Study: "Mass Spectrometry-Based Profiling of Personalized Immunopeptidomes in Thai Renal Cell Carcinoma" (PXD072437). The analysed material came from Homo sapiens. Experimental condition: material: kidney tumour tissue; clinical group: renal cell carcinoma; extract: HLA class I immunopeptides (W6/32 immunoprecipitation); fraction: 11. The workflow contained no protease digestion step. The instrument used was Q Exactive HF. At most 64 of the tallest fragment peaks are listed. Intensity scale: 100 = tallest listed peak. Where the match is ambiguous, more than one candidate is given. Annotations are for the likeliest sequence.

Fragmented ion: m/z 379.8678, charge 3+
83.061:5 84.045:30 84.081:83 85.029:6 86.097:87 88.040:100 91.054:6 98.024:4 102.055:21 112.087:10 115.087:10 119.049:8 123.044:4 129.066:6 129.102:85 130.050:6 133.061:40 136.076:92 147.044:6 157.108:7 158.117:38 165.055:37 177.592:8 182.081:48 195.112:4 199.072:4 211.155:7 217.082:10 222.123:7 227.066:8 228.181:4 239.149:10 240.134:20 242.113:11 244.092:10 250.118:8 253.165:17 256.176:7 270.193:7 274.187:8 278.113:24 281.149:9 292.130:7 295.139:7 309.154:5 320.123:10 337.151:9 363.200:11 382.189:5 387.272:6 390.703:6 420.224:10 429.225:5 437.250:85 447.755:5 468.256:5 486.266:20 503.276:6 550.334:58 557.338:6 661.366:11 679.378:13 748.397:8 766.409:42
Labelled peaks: 182.08 y1 +Y, 281.15 y2 +V, 437.25 y3 +R, 550.33 y4 +I, 679.38 y5 +E, 766.41 y6 +S, 447.76 y7++ +K, 244.09 b2 +DQ, 429.23 b7++, 420.22 y3-NH3, 661.37 y5-H2O, 748.40 y6-H2O, 503.28 y8-NH3++, 227.07 b2-NH3, 177.59 b3-H2O++, 88.04 a1, 199.07 internal-SE-H2O, 217.08 internal-SE, 228.18 internal-RV-CO, 256.18 internal-RV, 270.19 internal-IR, 486.27 internal-SEIR, 84.05 immonium E-H2O, 84.08 immonium K-NH3, 86.10 immonium L/I, 102.06 immonium E, 112.09 immonium R-NH3, 136.08 immonium Y
Suggested sequence: DQKSEIRVY
Chance of being right: 99%
Other contenders: nothing close
Modified residues: none
Formula: C49H80N14O17
Calculated monoisotopic mass: 1136.5826 Da
Matched intensity: 63%
Cleavages seen: 7 of 8
Protein: DNA damage-binding protein 2 (DDB2, Q92466)
Position in protein: 307-315
Order not fixed by the main ion series: D1-Q2